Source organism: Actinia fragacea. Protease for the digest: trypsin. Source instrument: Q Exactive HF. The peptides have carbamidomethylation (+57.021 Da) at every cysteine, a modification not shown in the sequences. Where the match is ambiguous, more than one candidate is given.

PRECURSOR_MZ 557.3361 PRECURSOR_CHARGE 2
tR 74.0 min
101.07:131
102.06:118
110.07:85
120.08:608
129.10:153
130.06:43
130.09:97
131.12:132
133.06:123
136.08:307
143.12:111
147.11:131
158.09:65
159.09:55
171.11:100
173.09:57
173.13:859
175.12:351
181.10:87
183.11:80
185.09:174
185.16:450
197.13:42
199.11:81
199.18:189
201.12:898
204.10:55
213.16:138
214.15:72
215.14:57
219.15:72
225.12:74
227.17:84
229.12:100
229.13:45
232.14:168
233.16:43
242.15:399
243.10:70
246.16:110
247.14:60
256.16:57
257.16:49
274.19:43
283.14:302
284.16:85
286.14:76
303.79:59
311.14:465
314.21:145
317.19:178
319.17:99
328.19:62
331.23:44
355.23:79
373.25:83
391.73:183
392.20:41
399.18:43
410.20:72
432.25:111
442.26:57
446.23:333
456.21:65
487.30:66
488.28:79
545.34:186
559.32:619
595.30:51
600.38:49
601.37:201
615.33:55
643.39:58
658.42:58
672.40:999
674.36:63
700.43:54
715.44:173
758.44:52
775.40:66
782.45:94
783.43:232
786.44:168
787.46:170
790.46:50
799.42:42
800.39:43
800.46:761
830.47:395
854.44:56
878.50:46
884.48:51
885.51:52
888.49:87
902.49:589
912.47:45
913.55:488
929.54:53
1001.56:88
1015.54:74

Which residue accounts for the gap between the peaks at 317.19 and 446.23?
A difference of 129.04 is observed; it matches glutamate (E), residue mass 129.04.

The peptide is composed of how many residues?
The peptide is 10 residues long.

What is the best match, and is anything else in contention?
SLLQLLEAAR
Estimated probability: 99%

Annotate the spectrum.
175.12: y1
246.16: y2
317.19: y3
446.23: y4
559.32: y5
672.40: y6
800.46: y7
913.55: y8
201.12: b2
314.21: b3
442.26: b4
158.09: y1-NH3
229.13: y2-NH3
782.45: y7-H2O
783.43: y7-NH3
391.73: y7-H2O^2
183.11: b2-H2O
173.13: a2
199.18: internal LL-CO
214.15: internal LQ-CO
227.17: internal LL
242.15: internal LQ
355.23: internal LLQ
101.07: Q immonium
102.06: E immonium

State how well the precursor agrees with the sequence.
The mass error is +2.1 ppm, as the calculated m/z is 557.3350.